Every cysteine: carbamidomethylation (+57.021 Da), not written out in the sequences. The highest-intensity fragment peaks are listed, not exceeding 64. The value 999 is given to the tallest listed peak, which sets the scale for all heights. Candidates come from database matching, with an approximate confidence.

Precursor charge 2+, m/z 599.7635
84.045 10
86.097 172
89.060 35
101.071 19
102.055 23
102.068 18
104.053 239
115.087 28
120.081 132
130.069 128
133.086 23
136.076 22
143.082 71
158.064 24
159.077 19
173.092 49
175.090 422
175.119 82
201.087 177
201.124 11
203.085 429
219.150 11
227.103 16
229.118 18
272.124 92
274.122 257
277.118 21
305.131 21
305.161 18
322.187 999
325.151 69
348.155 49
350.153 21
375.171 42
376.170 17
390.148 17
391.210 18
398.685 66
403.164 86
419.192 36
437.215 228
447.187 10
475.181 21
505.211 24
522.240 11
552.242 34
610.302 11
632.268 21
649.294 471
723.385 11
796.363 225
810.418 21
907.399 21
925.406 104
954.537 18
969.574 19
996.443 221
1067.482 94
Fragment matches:
- y2, 322.187
- y5, 649.294
- b2, 203.085
- a2, 175.090
- b3, 274.122
- Imm-M, 104.053
- y3, 437.215
- y6, 796.363
- y8, 996.443
- int. AE, 201.087
- Imm-F, 120.081
- y7, 925.406
- y9, 1067.482
- int. AAE, 272.124
- b4, 403.164
- y1, 175.119
- int. AA, 143.082
- y5²⁺, 325.151
- y6²⁺, 398.685
- int. AEF, 348.155
- int. AE-CO, 173.092
- a4, 375.171
- int. AAEF, 419.192
- y4, 552.242
- int. AA-CO, 115.087
- Imm-E, 102.055
- int. FPDN(+0.98), 475.181
- y5-NH3, 632.268
- int. EF, 277.118
- y7-H2O, 907.399
- y2-NH3, 305.161
- Imm-E-H2O, 84.045
Top hit: MAAEFPDN(+0.98)FR
Reliability: firm, 99%
Could also be: none in contention
Modified residues: deamidation on N8; Chemical formula: C53H75N13O17S; Theoretical neutral mass: 1197.5125 Da; Precursor mass error: -0.0 ppm; Matched intensity: 87%; Bonds covered: 9 of 9; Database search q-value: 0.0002; Protein: Ferredoxin--NADP reductase (petH, Q55318); Residues the ladder does not order: none

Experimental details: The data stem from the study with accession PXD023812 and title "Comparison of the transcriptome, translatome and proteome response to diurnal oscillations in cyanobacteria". The sample analysed here came from Synechocystis sp. PCC 6803 substr. GT-I. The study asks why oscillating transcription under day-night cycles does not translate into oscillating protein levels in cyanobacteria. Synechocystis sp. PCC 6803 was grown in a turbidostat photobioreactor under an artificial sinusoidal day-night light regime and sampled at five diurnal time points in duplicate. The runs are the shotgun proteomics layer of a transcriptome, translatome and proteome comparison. Recorded for this sample: strain: PCC 6803 substrain GT-I; material: cells; medium: BG-11; setting: turbidostat photobioreactor, artificial day-night light regime, 7% CO2. Cleaved with trypsin. Instrument and fragmentation method: Q Exactive HF, HCD.